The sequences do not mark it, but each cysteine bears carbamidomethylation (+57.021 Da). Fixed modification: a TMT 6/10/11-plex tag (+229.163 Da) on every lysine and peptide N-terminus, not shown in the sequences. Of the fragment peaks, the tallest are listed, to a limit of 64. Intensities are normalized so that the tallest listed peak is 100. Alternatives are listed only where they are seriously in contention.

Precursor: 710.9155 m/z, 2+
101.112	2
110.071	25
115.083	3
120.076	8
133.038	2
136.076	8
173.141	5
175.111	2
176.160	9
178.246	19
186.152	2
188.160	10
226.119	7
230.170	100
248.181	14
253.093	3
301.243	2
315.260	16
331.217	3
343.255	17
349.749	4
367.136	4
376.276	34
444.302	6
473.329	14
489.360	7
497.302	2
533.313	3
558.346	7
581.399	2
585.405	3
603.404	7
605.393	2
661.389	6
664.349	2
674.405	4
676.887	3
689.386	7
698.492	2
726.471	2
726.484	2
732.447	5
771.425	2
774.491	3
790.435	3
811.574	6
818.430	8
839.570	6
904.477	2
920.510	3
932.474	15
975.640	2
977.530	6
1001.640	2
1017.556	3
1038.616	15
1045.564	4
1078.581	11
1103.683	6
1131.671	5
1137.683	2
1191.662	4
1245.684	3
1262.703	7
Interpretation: LTGGMENIK [firm]
Mods: only the fixed ones
Chemical formula: C56[13C]8H111N13[15N]2O18S
Calculated mass: 1419.8161 Da
Cleavages seen: 8 of 8
Species: Homo sapiens
Measured neutral mass: 1419.816 Da
Order not shown by the fragments: none
Interpreted peaks:
tag ion 230.17
y1 376.28
b1 343.26
a1 315.26
b7 932.47
a3 473.33
y8 1078.58
b6 818.43
b5 689.39
y3 603.40
y2 489.36
b4 558.35
b2 444.30
y7 977.53
a5 661.39
y4 732.45
b8 1045.56
y6 920.51
a6 790.44
a8 1017.56
a7 904.48

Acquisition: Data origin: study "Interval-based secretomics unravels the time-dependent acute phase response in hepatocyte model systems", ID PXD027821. Derived from Homo sapiens. Sample details: material: secretome (cell culture supernatant). Digestion: trypsin. Mass spectrometer used: Q Exactive.